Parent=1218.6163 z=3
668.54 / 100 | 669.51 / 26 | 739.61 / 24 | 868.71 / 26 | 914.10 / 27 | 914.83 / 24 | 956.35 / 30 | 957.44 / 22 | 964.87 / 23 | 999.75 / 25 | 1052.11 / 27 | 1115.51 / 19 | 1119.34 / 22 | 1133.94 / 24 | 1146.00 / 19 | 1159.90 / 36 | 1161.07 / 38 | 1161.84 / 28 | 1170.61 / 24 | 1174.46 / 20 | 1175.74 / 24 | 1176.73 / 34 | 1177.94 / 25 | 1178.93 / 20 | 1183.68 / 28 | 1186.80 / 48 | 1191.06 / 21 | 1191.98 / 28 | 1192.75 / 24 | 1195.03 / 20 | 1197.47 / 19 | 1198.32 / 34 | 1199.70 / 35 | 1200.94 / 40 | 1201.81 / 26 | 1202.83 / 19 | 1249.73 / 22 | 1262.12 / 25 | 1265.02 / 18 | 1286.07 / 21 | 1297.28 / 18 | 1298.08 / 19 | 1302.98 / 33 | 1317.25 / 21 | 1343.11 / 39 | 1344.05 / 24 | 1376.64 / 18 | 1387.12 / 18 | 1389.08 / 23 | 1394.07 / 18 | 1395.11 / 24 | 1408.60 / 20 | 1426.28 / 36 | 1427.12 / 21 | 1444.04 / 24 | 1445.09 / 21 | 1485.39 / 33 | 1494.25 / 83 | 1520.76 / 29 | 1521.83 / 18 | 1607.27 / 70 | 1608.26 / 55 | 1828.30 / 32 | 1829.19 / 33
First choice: VDVQPPPAPQAQQIEQTPAAGSPFSLMEAPPVEAR
Match probability: 0.80
Fragment ions: 668.54 y6, 669.51 y6 isotope, 739.61 y7, 868.71 y8, 914.10 y18++, 914.83 b17++, 964.87 y19++, 999.75 y9, 1199.70 y11, 1394.07 b27++, 1444.04 y13, 1445.09 y13 isotope, 1607.27 y31++

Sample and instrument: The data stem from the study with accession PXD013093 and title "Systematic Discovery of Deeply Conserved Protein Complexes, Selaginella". Sample origin: Selaginella moellendorffii. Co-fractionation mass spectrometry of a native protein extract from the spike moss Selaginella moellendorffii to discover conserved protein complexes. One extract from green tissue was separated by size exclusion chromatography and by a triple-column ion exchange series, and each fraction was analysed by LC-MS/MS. The sample: run type: fraction series; material: green tissue; extract: native protein extract, size exclusion chromatography; fraction: SEC fraction 20. Protease used: trypsin. Data acquired on Orbitrap Fusion Lumos. Expect fragment mass errors of up to 0.5 m/z.